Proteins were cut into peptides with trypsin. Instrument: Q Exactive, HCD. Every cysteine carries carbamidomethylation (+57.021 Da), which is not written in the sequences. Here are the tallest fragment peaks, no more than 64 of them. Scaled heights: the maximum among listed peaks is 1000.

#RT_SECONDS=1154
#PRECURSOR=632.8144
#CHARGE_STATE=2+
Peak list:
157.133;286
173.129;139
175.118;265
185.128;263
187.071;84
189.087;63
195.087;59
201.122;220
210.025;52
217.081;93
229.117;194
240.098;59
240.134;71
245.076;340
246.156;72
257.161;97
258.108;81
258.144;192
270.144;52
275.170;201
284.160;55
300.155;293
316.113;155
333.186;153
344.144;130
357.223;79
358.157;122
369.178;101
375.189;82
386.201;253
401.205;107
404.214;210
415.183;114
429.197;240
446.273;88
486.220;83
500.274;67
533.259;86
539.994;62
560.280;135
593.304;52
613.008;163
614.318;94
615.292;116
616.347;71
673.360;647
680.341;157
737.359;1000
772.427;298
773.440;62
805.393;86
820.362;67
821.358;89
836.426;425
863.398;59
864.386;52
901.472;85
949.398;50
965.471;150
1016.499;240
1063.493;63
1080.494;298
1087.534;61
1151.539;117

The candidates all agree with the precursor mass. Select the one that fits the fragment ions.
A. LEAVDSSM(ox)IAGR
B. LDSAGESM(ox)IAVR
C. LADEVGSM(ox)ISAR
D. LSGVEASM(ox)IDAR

Answer: C
Matched b and y ions stand at 5 for A, 3 for B, 15 for C and 5 for D.

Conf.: high
Labelled peaks: [(157.133, "a2"), (173.129, "int(IS-28)"), (175.118, "y1"), (185.128, "b2"), (187.071, "int(AD)"), (201.122, "int(IS)"), (217.081, "int(DE-28)"), (229.117, "int(EV)"), (245.076, "int(DE)"), (246.156, "y2"), (300.155, "b3"), (316.113, "int(ADE)"), (333.186, "y3"), (344.144, "int(DEV)"), (369.178, "y7^2+"), (401.205, "a4"), (415.183, "int(ADEV)"), (429.197, "b4"), (446.273, "y4"), (593.304, "y5"), (673.360, "y7-64"), (680.341, "y6"), (737.359, "y7"), (772.427, "y8-64"), (836.426, "y8"), (901.472, "y9-64"), (965.471, "y9"), (1016.499, "y10-64"), (1080.494, "y10"), (1087.534, "y11-64"), (1151.539, "y11")]